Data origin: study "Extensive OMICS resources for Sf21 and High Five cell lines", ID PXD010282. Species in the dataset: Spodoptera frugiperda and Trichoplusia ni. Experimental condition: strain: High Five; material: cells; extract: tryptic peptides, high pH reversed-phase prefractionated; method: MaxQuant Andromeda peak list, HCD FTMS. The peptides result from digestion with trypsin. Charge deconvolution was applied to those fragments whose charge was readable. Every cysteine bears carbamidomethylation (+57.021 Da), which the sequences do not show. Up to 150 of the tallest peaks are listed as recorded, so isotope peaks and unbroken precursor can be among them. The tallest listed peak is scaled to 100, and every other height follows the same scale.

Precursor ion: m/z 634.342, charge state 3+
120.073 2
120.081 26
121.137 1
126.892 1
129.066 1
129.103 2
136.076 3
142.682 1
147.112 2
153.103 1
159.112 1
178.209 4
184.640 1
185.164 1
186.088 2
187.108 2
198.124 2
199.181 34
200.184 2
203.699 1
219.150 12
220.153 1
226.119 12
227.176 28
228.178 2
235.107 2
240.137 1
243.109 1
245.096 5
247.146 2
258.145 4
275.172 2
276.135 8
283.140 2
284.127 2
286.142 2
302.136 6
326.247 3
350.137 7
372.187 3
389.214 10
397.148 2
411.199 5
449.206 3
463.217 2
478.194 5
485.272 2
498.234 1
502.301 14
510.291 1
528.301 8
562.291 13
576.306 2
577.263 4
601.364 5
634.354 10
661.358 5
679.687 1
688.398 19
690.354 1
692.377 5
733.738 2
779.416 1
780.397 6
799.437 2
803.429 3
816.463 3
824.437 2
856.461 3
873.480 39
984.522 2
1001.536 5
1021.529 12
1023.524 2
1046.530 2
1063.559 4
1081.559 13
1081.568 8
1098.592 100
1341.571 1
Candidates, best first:
1. IIVSDFQPQGQSVLNQK (firm, 99%)
Modifications: none
Elemental formula: C84H137N23O27
Bonds covered: 13 of 16
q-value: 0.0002
Species: Spodoptera frugiperda
Observed mass: 1900.004 Da
Stretches of unproven order: S4-D5, F6-Q7
Fragment ions:
120.081  imm. F
129.103  y1-H2O
147.112  y1
159.112  VS-CO internal
186.088  QG internal
187.108  VS internal
198.124  QP-CO internal
199.181  a2
200.184  a2 13C
226.119  QP internal
227.176  b2
228.178  b2 13C
243.109  NQ internal
258.145  y2-NH3
275.172  y2
276.135  FQ internal
283.140  PQG internal
284.127  VSD-H2O internal
302.136  VSD internal
326.247  b3
350.137  SDF internal
372.187  y3-NH3
389.214  y3
411.199  QPQG internal
449.206  VSDF internal
478.194  SDFQ internal
485.272  y4-NH3
498.234  PQGQS internal
502.301  y4
510.291  b5-H2O
528.301  b5
601.364  y5
688.398  y6
799.437  y7-NH3
803.429  b7
816.463  y7
856.461  y8-NH3
873.480  y8
984.522  y9-NH3
1001.536  y9
1081.559  y10-NH3
1098.592  y10